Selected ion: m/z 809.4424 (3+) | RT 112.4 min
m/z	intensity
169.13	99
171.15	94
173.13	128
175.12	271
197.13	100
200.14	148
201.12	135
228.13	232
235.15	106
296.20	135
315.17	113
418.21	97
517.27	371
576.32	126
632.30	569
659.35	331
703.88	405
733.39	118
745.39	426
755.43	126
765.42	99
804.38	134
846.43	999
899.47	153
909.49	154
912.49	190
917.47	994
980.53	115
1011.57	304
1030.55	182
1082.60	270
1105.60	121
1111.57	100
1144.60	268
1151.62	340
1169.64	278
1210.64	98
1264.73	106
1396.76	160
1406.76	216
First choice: TGISVLHGFVASLNLATIDVNER (0.99)
Modifications: none; Molecular formula: C107H176N30O34; Calculated monoisotopic mass: 2425.2965 Da; Precursor error: +3.6 ppm; Matched intensity: 74%; Cleavages seen: 14 of 22; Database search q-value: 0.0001; Species: Bombyx mori; Order not shown by the fragments: T1-G8, N21-E22
What each peak is: 175.12 [y1], 418.21 [y3], 517.27 [y4], 632.30 [y5], 745.39 [y6], 846.43 [y7], 917.47 [y8], 1030.55 [y9], 1144.60 [y10], 765.42 [b8], 912.49 [b9], 1011.57 [b10], 1082.60 [b11], 1169.64 [b12], 1396.76 [b14], 755.43 [b15^2], 899.47 [y8-H2O], 1151.62 [b12-H2O], 576.32 [b12-H2O^2], 173.13 [int(IS-CO)], 200.14 [int(LN-CO)], 201.12 [int(IS)], 228.13 [int(LN)], 315.17 [int(SLN)]

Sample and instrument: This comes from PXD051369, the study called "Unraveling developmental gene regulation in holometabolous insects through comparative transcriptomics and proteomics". Taxon: Bombyx mori. Recorded for this sample: material: whole animal; time: egg, freshly laid (white); stage: egg. For digestion, trypsin was used. Fragment spectra were generated by HCD and measured on Orbitrap Exploris 480.